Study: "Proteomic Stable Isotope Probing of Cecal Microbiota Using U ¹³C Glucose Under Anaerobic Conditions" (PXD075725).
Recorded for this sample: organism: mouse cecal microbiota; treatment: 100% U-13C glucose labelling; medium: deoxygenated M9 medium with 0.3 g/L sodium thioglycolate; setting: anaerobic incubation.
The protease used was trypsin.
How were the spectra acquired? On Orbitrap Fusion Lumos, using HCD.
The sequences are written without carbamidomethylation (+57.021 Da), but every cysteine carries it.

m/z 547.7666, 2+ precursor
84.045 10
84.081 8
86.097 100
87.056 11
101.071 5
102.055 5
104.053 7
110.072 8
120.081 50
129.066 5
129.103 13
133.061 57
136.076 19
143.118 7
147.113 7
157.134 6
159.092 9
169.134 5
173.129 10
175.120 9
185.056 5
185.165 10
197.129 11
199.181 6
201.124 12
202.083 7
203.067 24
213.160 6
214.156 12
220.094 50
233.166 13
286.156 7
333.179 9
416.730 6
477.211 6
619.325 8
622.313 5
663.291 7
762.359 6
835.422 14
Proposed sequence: SGFGQWVLSN
How sure: 0.99
PTMs: none; Formula: C50H71N13O15; Observed mass: 1093.519 Da; Specificity: one end was not made by the enzyme
Matched peaks: {"84.045": "imm(Q-NH3)", "86.097": "imm(L/I)", "87.056": "imm(N)", "101.071": "imm(Q)", "120.081": "imm(F)", "133.061": "y1", "159.092": "imm(W)", "173.129": "internal-LS-CO", "185.165": "internal-VL-CO", "201.124": "internal-LS", "202.083": "y2-H2O", "203.067": "y2-NH3", "213.160": "internal-VL", "220.094": "y2", "286.156": "internal-WV", "333.179": "y3", "477.211": "b5", "663.291": "b6", "762.359": "b7"}